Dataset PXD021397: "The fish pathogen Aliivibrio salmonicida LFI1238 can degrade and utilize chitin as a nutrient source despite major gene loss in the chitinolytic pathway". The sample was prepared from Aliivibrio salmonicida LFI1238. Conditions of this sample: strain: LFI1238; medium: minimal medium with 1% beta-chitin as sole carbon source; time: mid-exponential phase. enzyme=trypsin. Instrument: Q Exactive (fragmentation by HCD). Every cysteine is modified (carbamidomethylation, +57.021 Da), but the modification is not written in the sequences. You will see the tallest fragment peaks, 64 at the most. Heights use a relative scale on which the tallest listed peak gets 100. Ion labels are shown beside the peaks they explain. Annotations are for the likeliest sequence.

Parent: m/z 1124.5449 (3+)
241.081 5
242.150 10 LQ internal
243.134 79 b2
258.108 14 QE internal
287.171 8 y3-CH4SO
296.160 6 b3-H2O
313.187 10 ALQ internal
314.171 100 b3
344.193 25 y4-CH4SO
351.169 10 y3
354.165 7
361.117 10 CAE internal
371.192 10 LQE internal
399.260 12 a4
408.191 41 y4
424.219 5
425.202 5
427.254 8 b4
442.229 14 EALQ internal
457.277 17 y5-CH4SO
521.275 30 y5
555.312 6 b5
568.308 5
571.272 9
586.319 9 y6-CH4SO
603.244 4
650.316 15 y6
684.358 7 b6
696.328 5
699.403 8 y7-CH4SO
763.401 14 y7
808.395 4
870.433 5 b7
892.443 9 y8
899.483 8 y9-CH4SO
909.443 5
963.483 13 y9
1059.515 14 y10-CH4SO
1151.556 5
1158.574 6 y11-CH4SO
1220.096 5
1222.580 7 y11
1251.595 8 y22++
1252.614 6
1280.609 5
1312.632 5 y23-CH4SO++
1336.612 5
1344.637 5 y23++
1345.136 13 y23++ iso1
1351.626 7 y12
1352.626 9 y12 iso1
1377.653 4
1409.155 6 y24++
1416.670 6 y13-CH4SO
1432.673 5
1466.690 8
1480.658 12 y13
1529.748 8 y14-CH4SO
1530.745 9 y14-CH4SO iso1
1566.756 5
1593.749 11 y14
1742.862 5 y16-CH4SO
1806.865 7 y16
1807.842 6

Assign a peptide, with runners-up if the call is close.
IEALQEWTTENLHNVIEEVCAELEIGM[Oxidation]GK
Match probability: 99%

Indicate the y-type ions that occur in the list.
y3, y4, y5, y6, y7, y8, y9, y11, y12, y13, y14, y16, y22, y23 and y24.